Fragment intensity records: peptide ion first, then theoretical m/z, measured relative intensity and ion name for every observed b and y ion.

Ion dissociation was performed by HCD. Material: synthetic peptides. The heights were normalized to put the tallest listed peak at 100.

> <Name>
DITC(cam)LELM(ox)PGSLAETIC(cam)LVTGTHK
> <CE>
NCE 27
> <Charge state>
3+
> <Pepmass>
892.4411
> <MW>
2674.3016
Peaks
#1 842.440[100] y16^2+
#2 915.958[35] y17^2+
#3 972.500[26] y18^2+
#4 1037.021[26] y19^2+
#5 1093.563[19] y20^2+
#6 229.118[16] b2
#7 915.472[15] y8
#8 1028.556[13] y9
#9 543.289[10] y5
#10 732.323[10] b6
#11 1683.873[10] y16
#12 1173.579[9] y21^2+
#13 330.166[8] b3
#14 1129.603[8] y10
#15 1329.683[8] y12
#16 845.407[7] b7
#17 992.443[7] b8
#18 490.197[6] b4
#19 603.281[6] b5
#20 642.357[6] y6
#21 1224.103[6] y22^2+
#22 1258.646[6] y11
#23 442.241[5] y4
#24 755.441[4] y7
#25 458.239[2] y8^2+
#26 565.305[2] y10^2+
#27 793.914[2] y15^2+
#28 1442.767[2] y13
#29 147.113[1] y1
#30 665.345[1] y12^2+
$$$$

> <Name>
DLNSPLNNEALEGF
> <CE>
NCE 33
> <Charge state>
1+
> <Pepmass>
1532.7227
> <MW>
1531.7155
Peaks
#1 430.193[100] b4
#2 343.161[73] b3
#3 997.458[71] b9
#4 640.330[62] b6
#5 527.246[51] b5
#6 1103.537[51] y10
#7 868.416[50] b8
#8 1068.496[46] b10
#9 754.373[40] b7
#10 229.118[39] b2
#11 893.400[24] y8
#12 536.271[18] y5
#13 779.357[17] y7
#14 465.234[14] y4
$$$$

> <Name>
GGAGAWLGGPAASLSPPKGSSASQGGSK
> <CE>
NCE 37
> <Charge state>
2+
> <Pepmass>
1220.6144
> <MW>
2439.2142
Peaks
#1 1187.601[100] y13
#2 865.401[25] y10
#3 314.146[23] b5
#4 1274.634[23] y14
#5 1090.549[20] y12
#6 500.225[15] b6
#7 348.188[13] y4
#8 563.278[13] y6
#9 1474.750[11] y16
#10 613.309[10] b7
#11 993.496[10] y11
#12 634.315[9] y7
#13 721.348[9] y8
#14 1545.787[9] y17
#15 808.380[7] y9
#16 243.109[6] b4
#17 1387.718[6] y15
#18 1713.877[6] y19
#19 1827.920[6] y21
#20 147.113[5] y1
#21 186.087[5] b3
#22 291.166[5] y3
#23 476.246[5] y5
#24 234.145[4] y2
#25 670.331[4] b8
#26 727.352[4] b9
#27 857.442[4] y19^2+
#28 694.362[3] y15^2+
#29 1064.045[3] y23^2+
$$$$

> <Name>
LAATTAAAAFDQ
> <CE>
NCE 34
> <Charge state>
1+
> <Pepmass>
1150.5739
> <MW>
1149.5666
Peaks
#1 256.166[100] b3
#2 262.103[94] y2
#3 600.335[61] b7
#4 529.298[57] b6
#5 185.128[56] b2
#6 147.076[53] y1
#7 357.213[51] b4
#8 409.172[40] y3
#9 671.372[32] b8
#10 458.261[29] b5
#11 480.209[15] y4
#12 551.246[8] y5
#13 742.409[7] b9
#14 622.283[6] y6
#15 693.320[3] y7
$$$$

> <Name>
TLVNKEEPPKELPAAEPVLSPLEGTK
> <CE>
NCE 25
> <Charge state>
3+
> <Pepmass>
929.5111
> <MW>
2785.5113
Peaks
#1 1040.599[100] y10
#2 873.967[79] b16^2+
#3 814.430[42] b7
#4 689.882[37] b12^2+
#5 704.888[37] y14^2+
#6 520.803[32] y10^2+
#7 987.051[32] y19^2+
#8 1408.768[32] y14
#9 215.139[21] b2
#10 1378.758[21] b12
#11 731.393[16] y7
#12 809.446[16] b15^2+
#13 1169.641[16] y11
#14 644.361[11] y6
#15 773.927[11] b14^2+
#16 844.477[11] y8
#17 1116.094[11] y21^2+
#18 1240.678[11] y12
#19 1241.676[11] b23^2+
#20 314.207[5] b3
#21 633.340[5] b11^2+
#22 685.388[5] b6
#23 943.546[5] y9
#24 1028.570[5] b19^2+
$$$$

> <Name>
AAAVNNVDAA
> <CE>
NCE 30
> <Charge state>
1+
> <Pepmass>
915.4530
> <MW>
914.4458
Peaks
#1 214.119[100] b3
#2 640.341[71] b7
#3 541.273[56] b6
#4 427.230[46] b5
#5 313.187[41] b4
#6 143.081[13] b2
$$$$

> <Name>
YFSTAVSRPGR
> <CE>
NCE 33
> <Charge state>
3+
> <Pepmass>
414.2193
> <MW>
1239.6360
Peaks
#1 465.759[100] y9^2+
#2 539.294[43] y10^2+
#3 422.243[14] y8^2+
#4 329.193[12] y3
#5 371.720[9] y7^2+
#6 175.119[5] y1
#7 336.201[4] y6^2+
#8 572.326[4] y5
#9 311.139[3] b2
#10 742.432[3] y7
#11 286.667[2] y5^2+
#12 671.395[2] y6
$$$$

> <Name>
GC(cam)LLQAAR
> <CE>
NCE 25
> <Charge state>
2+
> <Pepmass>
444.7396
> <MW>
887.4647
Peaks
#1 558.336[100] y5
#2 671.420[92] y6
#3 445.252[89] y4
#4 218.059[78] b2
#5 331.143[44] b3
#6 317.193[24] y3
#7 416.229[11] y7^2+
#8 246.156[8] y2
#9 444.228[7] b4
#10 175.119[6] y1
#11 336.214[4] y6^2+
#12 279.672[1] y5^2+
$$$$

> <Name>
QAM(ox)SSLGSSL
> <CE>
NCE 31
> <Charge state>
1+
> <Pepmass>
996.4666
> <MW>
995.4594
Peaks
#1 347.138[100] b3
#2 200.103[42] b2
#3 521.202[40] b5
#4 434.170[35] b4
#5 634.286[32] b6
#6 476.271[21] y5
#7 691.308[19] b7
#8 778.340[15] b8
#9 650.336[13] y7
#10 219.134[12] y2
#11 306.166[12] y3
#12 563.304[12] y6
#13 865.372[9] b9
#14 363.187[7] y4
#15 797.371[6] y8
$$$$

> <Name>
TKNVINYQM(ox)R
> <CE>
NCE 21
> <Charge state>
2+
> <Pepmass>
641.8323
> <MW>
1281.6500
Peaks
#1 1053.515[100] y8
#2 840.403[74] y6
#3 230.150[73] b2
#4 727.319[54] y5
#5 443.261[38] b4
#6 556.345[34] b5
#7 939.472[24] y7
#8 344.193[23] b3
#9 613.276[19] y4
#10 591.308[18] y9^2+
#11 450.213[10] y3
#12 670.388[10] b6
#13 322.154[6] y2
#14 527.261[6] y8^2+
#15 833.452[5] b7
#16 175.119[3] y1
#17 961.510[2] b8
$$$$

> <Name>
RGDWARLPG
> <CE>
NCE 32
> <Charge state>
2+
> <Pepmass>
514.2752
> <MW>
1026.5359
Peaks
#1 371.691[100] b6^2+
#2 699.394[96] y6
#3 173.092[84] y2
#4 329.157[78] b3
#5 871.442[33] y8
#6 428.233[28] b7^2+
#7 586.273[14] b5
#8 515.236[12] b4
#9 286.176[11] y3
#10 513.314[10] y5
#11 814.421[10] y7
#12 476.759[5] b8^2+
#13 214.130[4] b2
#14 442.277[4] y4
#15 742.374[4] b6
#16 293.640[3] b5^2+
$$$$

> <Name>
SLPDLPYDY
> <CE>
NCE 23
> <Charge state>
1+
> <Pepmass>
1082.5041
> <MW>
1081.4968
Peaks
#1 557.224[100] y4
#2 882.388[57] y7
#3 526.287[16] b5
#4 670.308[7] y5
#5 901.430[5] b8
#6 413.203[4] b4
#7 786.403[3] b7
#8 298.176[2] b3
#9 623.340[2] b6
$$$$

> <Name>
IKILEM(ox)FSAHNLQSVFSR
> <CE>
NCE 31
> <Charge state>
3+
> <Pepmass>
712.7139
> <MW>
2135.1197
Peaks
#1 947.978[100] y16^2+
#2 891.436[72] y15^2+
#3 242.186[51] b2
#4 950.505[51] y8
#5 355.270[41] b3
#6 595.320[41] y5
#7 723.378[41] y6
#8 834.894[41] y14^2+
#9 836.462[35] y7
#10 1087.564[31] y9
#11 770.372[29] y13^2+
#12 650.840[26] b11^2+
#13 707.382[24] b12^2+
#14 544.286[22] y9^2+
#15 409.219[19] y3
#16 175.119[18] y1
#17 623.320[16] y11^2+
#18 1245.633[16] y11
#19 696.855[15] y12^2+
#20 1158.601[15] y10
#21 508.288[10] y4
#22 579.804[6] y10^2+
#23 1049.570[6] b9
#24 1392.702[6] y12
#25 468.354[4] b4
#26 1012.025[4] y17^2+
#27 593.818[3] b10^2+
$$$$